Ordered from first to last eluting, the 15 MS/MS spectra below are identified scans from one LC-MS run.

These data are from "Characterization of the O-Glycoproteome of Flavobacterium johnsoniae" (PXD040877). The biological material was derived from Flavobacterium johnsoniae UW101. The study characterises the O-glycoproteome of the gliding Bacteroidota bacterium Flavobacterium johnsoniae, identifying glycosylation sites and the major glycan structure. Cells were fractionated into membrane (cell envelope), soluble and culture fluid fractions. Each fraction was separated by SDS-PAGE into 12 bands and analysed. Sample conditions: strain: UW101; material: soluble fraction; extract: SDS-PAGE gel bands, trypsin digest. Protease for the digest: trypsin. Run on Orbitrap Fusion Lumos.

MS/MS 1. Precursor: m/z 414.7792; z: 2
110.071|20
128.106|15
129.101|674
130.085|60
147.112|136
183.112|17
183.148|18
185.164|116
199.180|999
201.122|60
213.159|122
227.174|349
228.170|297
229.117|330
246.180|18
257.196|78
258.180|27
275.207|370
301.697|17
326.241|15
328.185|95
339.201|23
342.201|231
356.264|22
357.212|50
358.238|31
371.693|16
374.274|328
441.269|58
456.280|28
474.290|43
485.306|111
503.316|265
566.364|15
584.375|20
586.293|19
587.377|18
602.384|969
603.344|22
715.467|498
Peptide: ILVEVKK 0.99
Organism: Flavobacterium johnsoniae
Peak annotations:
110.071|20 ?
128.106|15 ?
129.101|674 y1-H2O
130.085|60 y1-NH3
147.112|136 y1
183.112|17 ?
183.148|18 ?
185.164|116 int. LV-CO
199.180|999 a2
201.122|60 int. VE-CO
213.159|122 int. LV
227.174|349 b2
228.170|297 int. VK
229.117|330 int. VE
246.180|18 ?
257.196|78 y2-H2O
258.180|27 y2-NH3
275.207|370 y2
301.697|17 y5++
326.241|15 b3
328.185|95 int. VEV
339.201|23 int. EVK-H2O
342.201|231 int. LVE
356.264|22 y3-H2O
357.212|50 int. EVK
358.238|31 y6++
371.693|16 ?
374.274|328 y3
441.269|58 int. LVEV
456.280|28 int. VEVK
474.290|43 ?
485.306|111 y4-H2O
503.316|265 y4
566.364|15 ?
584.375|20 y5-H2O
586.293|19 ?
587.377|18 ?
602.384|969 y5
603.344|22 ?
715.467|498 y6

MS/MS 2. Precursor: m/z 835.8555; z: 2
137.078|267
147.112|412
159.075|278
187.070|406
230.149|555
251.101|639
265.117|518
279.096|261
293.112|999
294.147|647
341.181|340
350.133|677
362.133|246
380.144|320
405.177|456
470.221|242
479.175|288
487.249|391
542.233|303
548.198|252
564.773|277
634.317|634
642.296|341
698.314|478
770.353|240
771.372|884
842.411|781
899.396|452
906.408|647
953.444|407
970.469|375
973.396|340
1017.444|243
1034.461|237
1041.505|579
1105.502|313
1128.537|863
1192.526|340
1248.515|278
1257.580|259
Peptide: ADYESAQAHFQEM[+15.9949]K 0.99
Organism: Flavobacterium johnsoniae
Peak annotations:
137.078|267 ?
147.112|412 y1
159.075|278 a2
187.070|406 b2
230.149|555 y2-CH4SO
251.101|639 ?
265.117|518 ?
279.096|261 ?
293.112|999 ?
294.147|647 y2
341.181|340 ?
350.133|677 b3
362.133|246 int. YES-H2O
380.144|320 int. YES
405.177|456 y3-H2O
470.221|242 ?
479.175|288 b4
487.249|391 y4-CH4SO
542.233|303 int. HFQE
548.198|252 b5-H2O
564.773|277 ?
634.317|634 y5-CH4SO
642.296|341 ?
698.314|478 y5
770.353|240 ?
771.372|884 y6-CH4SO
842.411|781 y7-CH4SO
899.396|452 ?
906.408|647 y7
953.444|407 ?
970.469|375 y8-CH4SO
973.396|340 b9
1017.444|243 y8-NH3
1034.461|237 y8
1041.505|579 y9-CH4SO
1105.502|313 y9
1128.537|863 y10-CH4SO
1192.526|340 y10
1248.515|278 b11
1257.580|259 y11-CH4SO

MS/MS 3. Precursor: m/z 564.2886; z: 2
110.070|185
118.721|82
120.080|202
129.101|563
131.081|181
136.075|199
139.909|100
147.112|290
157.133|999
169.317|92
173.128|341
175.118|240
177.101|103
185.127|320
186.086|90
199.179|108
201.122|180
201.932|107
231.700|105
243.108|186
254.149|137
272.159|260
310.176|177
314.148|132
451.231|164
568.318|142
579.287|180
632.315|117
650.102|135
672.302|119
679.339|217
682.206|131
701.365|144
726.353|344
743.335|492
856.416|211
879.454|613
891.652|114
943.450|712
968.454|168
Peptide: ALSLAM[+15.9949]QSYK 0.99
Organism: Flavobacterium johnsoniae
Peak annotations:
110.070|185 ?
118.721|82 ?
120.080|202 ?
129.101|563 y1-H2O
131.081|181 ?
136.075|199 imm. Y
139.909|100 ?
147.112|290 y1
157.133|999 a2
169.317|92 ?
173.128|341 int. LS-CO
175.118|240 ?
177.101|103 ?
185.127|320 b2
186.086|90 ?
199.179|108 ?
201.122|180 int. LS
201.932|107 ?
231.700|105 ?
243.108|186 ?
254.149|137 b3-H2O
272.159|260 b3
310.176|177 y2
314.148|132 ?
451.231|164 ?
568.318|142 ?
579.287|180 ?
632.315|117 ?
650.102|135 ?
672.302|119 y5
679.339|217 y6-CH4SO
682.206|131 ?
701.365|144 ?
726.353|344 ?
743.335|492 y6
856.416|211 y7
879.454|613 y8-CH4SO
891.652|114 ?
943.450|712 y8
968.454|168 ?

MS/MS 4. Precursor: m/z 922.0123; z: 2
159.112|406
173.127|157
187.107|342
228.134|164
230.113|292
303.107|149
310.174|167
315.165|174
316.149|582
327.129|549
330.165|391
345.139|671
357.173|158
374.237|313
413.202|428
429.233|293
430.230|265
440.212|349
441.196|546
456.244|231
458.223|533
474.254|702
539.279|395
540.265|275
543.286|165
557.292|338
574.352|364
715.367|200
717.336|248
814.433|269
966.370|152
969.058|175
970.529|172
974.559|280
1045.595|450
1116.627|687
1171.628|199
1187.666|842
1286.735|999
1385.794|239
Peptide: QTDLVVAAANTGKTVNLK 0.99
Organism: Flavobacterium johnsoniae
Peak annotations:
159.112|406 ?
173.127|157 ?
187.107|342 ?
228.134|164 int. NL
230.113|292 b2
303.107|149 ?
310.174|167 ?
315.165|174 int. TVN
316.149|582 ?
327.129|549 b3-H2O
330.165|391 int. TDL
345.139|671 b3
357.173|158 ?
374.237|313 y3
413.202|428 ?
429.233|293 ?
430.230|265 a4
440.212|349 b4-H2O
441.196|546 b4-NH3
456.244|231 ?
458.223|533 b4
474.254|702 ?
539.279|395 b5-H2O
540.265|275 b5-NH3
543.286|165 ?
557.292|338 b5
574.352|364 y5
715.367|200 ?
717.336|248 ?
814.433|269 ?
966.370|152 ?
969.058|175 ?
970.529|172 ?
974.559|280 y9
1045.595|450 y10
1116.627|687 y11
1171.628|199 ?
1187.666|842 y12
1286.735|999 y13
1385.794|239 y14
Probably mixed in: SVEIKNEIVIQDPTEK [z=2] - b2 187.107, b3 316.149, b4 429.233, y4 474.254, y6 717.336

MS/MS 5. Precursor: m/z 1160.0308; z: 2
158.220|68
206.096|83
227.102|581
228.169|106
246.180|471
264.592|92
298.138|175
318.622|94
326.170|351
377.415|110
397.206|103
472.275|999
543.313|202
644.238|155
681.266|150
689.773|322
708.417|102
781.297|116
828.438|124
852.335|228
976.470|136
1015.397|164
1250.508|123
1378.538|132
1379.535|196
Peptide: NGYHGDHAYSFEIGEVAPEVK 0.90
Organism: Flavobacterium johnsoniae
Peak annotations:
158.220|68 ?
206.096|83 ?
227.102|581 int. PE
228.169|106 y2-H2O
246.180|471 y2
264.592|92 ?
298.138|175 int. APE
318.622|94 ?
326.170|351 int. PEV
377.415|110 ?
397.206|103 int. EVAP
472.275|999 y4
543.313|202 y5
644.238|155 b6
681.266|150 ?
689.773|322 b12++
708.417|102 ?
781.297|116 b7
828.438|124 y8
852.335|228 b8
976.470|136 ?
1015.397|164 b9
1250.508|123 ?
1378.538|132 b12
1379.535|196 b12 13C

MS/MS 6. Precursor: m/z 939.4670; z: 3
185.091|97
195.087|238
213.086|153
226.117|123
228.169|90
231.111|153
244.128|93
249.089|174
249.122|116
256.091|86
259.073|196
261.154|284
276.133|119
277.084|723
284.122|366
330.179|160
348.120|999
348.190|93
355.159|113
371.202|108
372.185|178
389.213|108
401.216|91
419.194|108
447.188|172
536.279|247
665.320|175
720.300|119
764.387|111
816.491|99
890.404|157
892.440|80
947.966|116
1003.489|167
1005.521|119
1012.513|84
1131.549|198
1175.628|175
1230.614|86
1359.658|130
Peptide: M[+15.9949]EAVFTVKPEQNNHGLLQVEFQNK 0.99
Organism: Flavobacterium johnsoniae
Peak annotations:
185.091|97 ?
195.087|238 int. HG
213.086|153 b2-CH4SO
226.117|123 ?
228.169|90 int. VK
231.111|153 int. FT-H2O
244.128|93 y2-NH3
249.089|174 a2
249.122|116 int. FT
256.091|86 ?
259.073|196 b2-H2O
261.154|284 y2
276.133|119 int. FQ
277.084|723 b2
284.122|366 b3-CH4SO
330.179|160 int. VFT-H2O
348.120|999 b3
348.190|93 int. VFT
355.159|113 int. PEQ
371.202|108 y3-H2O
372.185|178 y3-NH3
389.213|108 y3
401.216|91 ?
419.194|108 a4
447.188|172 b4
536.279|247 y4
665.320|175 y5
720.300|119 int. PEQNNH
764.387|111 y6
816.491|99 ?
890.404|157 ?
892.440|80 y7
947.966|116 y16++
1003.489|167 ?
1005.521|119 y8
1012.513|84 ?
1131.549|198 ?
1175.628|175 y10
1230.614|86 ?
1359.658|130 ?

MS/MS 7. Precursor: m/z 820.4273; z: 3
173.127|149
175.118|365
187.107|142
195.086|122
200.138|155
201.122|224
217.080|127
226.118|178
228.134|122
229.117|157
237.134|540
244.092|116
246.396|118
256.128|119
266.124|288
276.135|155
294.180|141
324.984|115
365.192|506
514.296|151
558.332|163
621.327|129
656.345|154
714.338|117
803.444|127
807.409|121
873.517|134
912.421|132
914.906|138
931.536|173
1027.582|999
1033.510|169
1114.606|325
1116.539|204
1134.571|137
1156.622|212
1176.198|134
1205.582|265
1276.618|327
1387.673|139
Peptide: M[+15.9949]KVTIDGQSIDVEPGTTILQAAR 0.90
Organism: Flavobacterium johnsoniae
Peak annotations:
173.127|149 ?
175.118|365 y1
187.107|142 ?
195.086|122 ?
200.138|155 ?
201.122|224 ?
217.080|127 ?
226.118|178 ?
228.134|122 ?
229.117|157 ?
237.134|540 ?
244.092|116 ?
246.396|118 ?
256.128|119 int. PGT
266.124|288 ?
276.135|155 b2
294.180|141 ?
324.984|115 ?
365.192|506 ?
514.296|151 y10++
558.332|163 y5
621.327|129 ?
656.345|154 ?
714.338|117 ?
803.444|127 ?
807.409|121 ?
873.517|134 y8
912.421|132 ?
914.906|138 ?
931.536|173 ?
1027.582|999 y10
1033.510|169 ?
1114.606|325 ?
1116.539|204 ?
1134.571|137 b22-NH3++
1156.622|212 y11
1176.198|134 ?
1205.582|265 ?
1276.618|327 ?
1387.673|139 ?

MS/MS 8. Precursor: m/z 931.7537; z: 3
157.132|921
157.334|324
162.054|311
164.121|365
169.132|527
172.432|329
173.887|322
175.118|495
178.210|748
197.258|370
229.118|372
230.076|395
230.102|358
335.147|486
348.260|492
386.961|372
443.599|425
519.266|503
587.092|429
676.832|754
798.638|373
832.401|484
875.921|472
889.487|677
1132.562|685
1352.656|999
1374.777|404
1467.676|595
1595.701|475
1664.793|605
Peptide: AIDDNYSTYSPVDGYQDLKEAIC[+57.0215]R 0.90
Organism: Flavobacterium johnsoniae
Peak annotations:
157.132|921 a2
157.334|324 ?
162.054|311 ?
164.121|365 ?
169.132|527 ?
172.432|329 ?
173.887|322 ?
175.118|495 y1
178.210|748 ?
197.258|370 ?
229.118|372 int. ID
230.076|395 int. DN
230.102|358 ?
335.147|486 y2
348.260|492 ?
386.961|372 ?
443.599|425 ?
519.266|503 y4
587.092|429 ?
676.832|754 y11++
798.638|373 ?
832.401|484 y14++
875.921|472 y15++
889.487|677 y7
1132.562|685 y9
1352.656|999 y11
1374.777|404 ?
1467.676|595 y12
1595.701|475 ?
1664.793|605 ?

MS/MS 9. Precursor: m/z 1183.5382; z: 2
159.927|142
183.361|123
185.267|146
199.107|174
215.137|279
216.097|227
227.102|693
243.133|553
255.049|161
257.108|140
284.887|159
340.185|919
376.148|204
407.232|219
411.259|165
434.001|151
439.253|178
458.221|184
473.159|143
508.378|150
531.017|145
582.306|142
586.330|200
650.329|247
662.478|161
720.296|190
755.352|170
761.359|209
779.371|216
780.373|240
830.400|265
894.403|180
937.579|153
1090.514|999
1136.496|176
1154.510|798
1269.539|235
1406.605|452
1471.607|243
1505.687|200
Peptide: LETNPELVNSDPYDEGWM[+15.9949]IK 0.90
Organism: Flavobacterium johnsoniae
Peak annotations:
159.927|142 ?
183.361|123 ?
185.267|146 ?
199.107|174 ?
215.137|279 a2
216.097|227 ?
227.102|693 ?
243.133|553 b2
255.049|161 ?
257.108|140 ?
284.887|159 ?
340.185|919 int. PEL
376.148|204 int. DPY
407.232|219 y3
411.259|165 ?
434.001|151 ?
439.253|178 int. PELV
458.221|184 b4
473.159|143 ?
508.378|150 ?
531.017|145 ?
582.306|142 ?
586.330|200 y5-CH4SO
650.329|247 y5
662.478|161 ?
720.296|190 ?
755.352|170 ?
761.359|209 y6-H2O
779.371|216 y6
780.373|240 b7-NH3
830.400|265 y7-CH4SO
894.403|180 y7
937.579|153 ?
1090.514|999 y9-CH4SO
1136.496|176 y9-H2O
1154.510|798 y9
1269.539|235 y10
1406.605|452 ?
1471.607|243 ?
1505.687|200 y13-CH4SO

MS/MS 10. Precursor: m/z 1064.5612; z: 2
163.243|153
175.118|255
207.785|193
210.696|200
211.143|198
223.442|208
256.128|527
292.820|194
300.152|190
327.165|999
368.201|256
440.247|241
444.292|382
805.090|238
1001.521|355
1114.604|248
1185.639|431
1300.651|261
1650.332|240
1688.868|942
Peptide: SPAAIPYKDAIVEVDDIVGR 0.90
Organism: Flavobacterium johnsoniae
Peak annotations:
163.243|153 ?
175.118|255 y1
207.785|193 ?
210.696|200 ?
211.143|198 int. IP
223.442|208 ?
256.128|527 b3
292.820|194 ?
300.152|190 int. DAI
327.165|999 b4
368.201|256 ?
440.247|241 b5
444.292|382 y4
805.090|238 ?
1001.521|355 y9
1114.604|248 y10
1185.639|431 y11
1300.651|261 ?
1650.332|240 ?
1688.868|942 y15

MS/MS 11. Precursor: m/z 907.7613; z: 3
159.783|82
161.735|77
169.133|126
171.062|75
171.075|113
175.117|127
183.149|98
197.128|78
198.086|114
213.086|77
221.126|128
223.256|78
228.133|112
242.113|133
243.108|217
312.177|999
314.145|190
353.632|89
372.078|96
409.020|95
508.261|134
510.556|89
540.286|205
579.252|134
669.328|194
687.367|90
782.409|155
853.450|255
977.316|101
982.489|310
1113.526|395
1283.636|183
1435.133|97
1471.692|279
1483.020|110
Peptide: TSAGQM[+15.9949]FGGAVGGIGMGLMEALEIDHR 0.85
Organism: Flavobacterium johnsoniae
Peak annotations:
159.783|82 ?
161.735|77 ?
169.133|126 ?
171.062|75 ?
171.075|113 b2-H2O
175.117|127 y1
183.149|98 ?
197.128|78 ?
198.086|114 ?
213.086|77 ?
221.126|128 ?
223.256|78 ?
228.133|112 int. GAV
242.113|133 b3-H2O
243.108|217 ?
312.177|999 y2
314.145|190 ?
353.632|89 ?
372.078|96 ?
409.020|95 ?
508.261|134 ?
510.556|89 ?
540.286|205 y4
579.252|134 ?
669.328|194 y5
687.367|90 ?
782.409|155 y6
853.450|255 y7
977.316|101 ?
982.489|310 y8
1113.526|395 y9
1283.636|183 y11
1435.133|97 ?
1471.692|279 y13
1483.020|110 ?

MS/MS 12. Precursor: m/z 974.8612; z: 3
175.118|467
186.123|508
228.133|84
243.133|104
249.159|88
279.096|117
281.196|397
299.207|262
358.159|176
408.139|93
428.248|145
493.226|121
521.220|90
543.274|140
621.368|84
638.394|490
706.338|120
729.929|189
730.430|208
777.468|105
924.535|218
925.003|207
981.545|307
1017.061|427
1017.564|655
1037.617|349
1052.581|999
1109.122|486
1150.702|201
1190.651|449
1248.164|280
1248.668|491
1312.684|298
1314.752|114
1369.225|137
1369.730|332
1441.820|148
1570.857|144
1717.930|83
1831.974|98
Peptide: GKLEDYIAALNFEQYIIFRPGPLVR 0.99
Organism: Flavobacterium johnsoniae
Peak annotations:
175.118|467 y1
186.123|508 b2
228.133|84 int. LN
243.133|104 int. LE
249.159|88 ?
279.096|117 int. DY
281.196|397 b3-H2O
299.207|262 b3
358.159|176 int. LED
408.139|93 int. EDY
428.248|145 b4
493.226|121 ?
521.220|90 int. LEDY
543.274|140 b5
621.368|84 y6-NH3
638.394|490 y6
706.338|120 b6
729.929|189 y12++
730.430|208 y12++ 13C
777.468|105 y7-NH3
924.535|218 y8-NH3
925.003|207 y15++
981.545|307 y16++
1017.061|427 y17++
1017.564|655 y17++ 13C
1037.617|349 y9-NH3
1052.581|999 y18++
1109.122|486 y19++
1150.702|201 y10-NH3
1190.651|449 y20++
1248.164|280 y21++
1248.668|491 y21++ 13C
1312.684|298 y22++
1314.752|114 ?
1369.225|137 y23++
1369.730|332 y23++ 13C
1441.820|148 y12-NH3
1570.857|144 y13-NH3
1717.930|83 y14-NH3
1831.974|98 y15-NH3

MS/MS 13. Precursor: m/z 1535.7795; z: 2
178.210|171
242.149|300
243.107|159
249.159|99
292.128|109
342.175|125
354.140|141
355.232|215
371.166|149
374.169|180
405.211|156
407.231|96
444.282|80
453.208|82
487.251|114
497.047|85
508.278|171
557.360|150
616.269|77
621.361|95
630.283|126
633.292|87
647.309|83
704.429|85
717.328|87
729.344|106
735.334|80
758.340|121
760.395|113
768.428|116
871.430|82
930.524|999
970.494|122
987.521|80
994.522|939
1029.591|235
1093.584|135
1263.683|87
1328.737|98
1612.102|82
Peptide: IQLYQNQVYVTDNVEGIVPEFLTM[+15.9949]LK 0.90
Organism: Flavobacterium johnsoniae
Peak annotations:
178.210|171 ?
242.149|300 b2
243.107|159 ?
249.159|99 ?
292.128|109 ?
342.175|125 int. NQV
354.140|141 ?
355.232|215 b3
371.166|149 int. QNQ
374.169|180 int. PEF
405.211|156 int. QLY
407.231|96 y3
444.282|80 y4-CH4SO
453.208|82 ?
487.251|114 int. PEFL
497.047|85 ?
508.278|171 y4
557.360|150 y5-CH4SO
616.269|77 ?
621.361|95 y5
630.283|126 ?
633.292|87 ?
647.309|83 ?
704.429|85 y6-CH4SO
717.328|87 ?
729.344|106 ?
735.334|80 int. PEFLTM[+15.9949]
758.340|121 ?
760.395|113 b6
768.428|116 y6
871.430|82 b7-NH3
930.524|999 y8-CH4SO
970.494|122 b8-NH3
987.521|80 b8
994.522|939 y8
1029.591|235 y9-CH4SO
1093.584|135 y9
1263.683|87 ?
1328.737|98 y12-CH4SO
1612.102|82 ?

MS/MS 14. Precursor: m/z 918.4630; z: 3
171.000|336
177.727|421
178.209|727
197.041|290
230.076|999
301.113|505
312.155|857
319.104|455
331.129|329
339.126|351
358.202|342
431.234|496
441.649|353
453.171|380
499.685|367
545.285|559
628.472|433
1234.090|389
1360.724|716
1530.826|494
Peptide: DNATSIPDVFYAVYQNIIAINHFK 0.90
Organism: Flavobacterium johnsoniae
Peak annotations:
171.000|336 ?
177.727|421 ?
178.209|727 ?
197.041|290 ?
230.076|999 b2
301.113|505 b3
312.155|857 int. PDV
319.104|455 ?
331.129|329 ?
339.126|351 ?
358.202|342 ?
431.234|496 y3
441.649|353 ?
453.171|380 ?
499.685|367 ?
545.285|559 y4
628.472|433 ?
1234.090|389 ?
1360.724|716 y11
1530.826|494 y13

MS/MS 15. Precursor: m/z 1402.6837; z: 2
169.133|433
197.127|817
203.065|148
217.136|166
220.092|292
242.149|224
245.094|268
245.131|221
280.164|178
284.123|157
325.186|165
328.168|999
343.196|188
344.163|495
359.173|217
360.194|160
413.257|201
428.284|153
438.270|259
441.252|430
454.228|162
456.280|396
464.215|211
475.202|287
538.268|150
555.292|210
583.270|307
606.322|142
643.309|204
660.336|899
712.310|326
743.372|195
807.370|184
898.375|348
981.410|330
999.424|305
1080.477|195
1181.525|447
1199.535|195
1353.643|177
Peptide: AGILTPADGLEEGETVTMLVM[+15.9949]PVMLNS 0.85
Organism: Flavobacterium johnsoniae
Peak annotations:
169.133|433 ?
197.127|817 ?
203.065|148 y2-NH3
217.136|166 ?
220.092|292 y2
242.149|224 b3
245.094|268 ?
245.131|221 ?
280.164|178 ?
284.123|157 int. PAD
325.186|165 ?
328.168|999 int. PVM
343.196|188 ?
344.163|495 int. VM[+15.9949]P
359.173|217 int. MLN
360.194|160 int. LVM[+15.9949]
413.257|201 ?
428.284|153 a5
438.270|259 b5-H2O
441.252|430 int. PVML
454.228|162 int. PADGL
456.280|396 b5
464.215|211 y4
475.202|287 int. M[+15.9949]PVM
538.268|150 ?
555.292|210 int. PVMLN
583.270|307 int. PADGLE
606.322|142 ?
643.309|204 y6-NH3
660.336|899 y6
712.310|326 ?
743.372|195 y7-CH4SO
807.370|184 y7
898.375|348 ?
981.410|330 ?
999.424|305 ?
1080.477|195 ?
1181.525|447 ?
1199.535|195 ?
1353.643|177 b14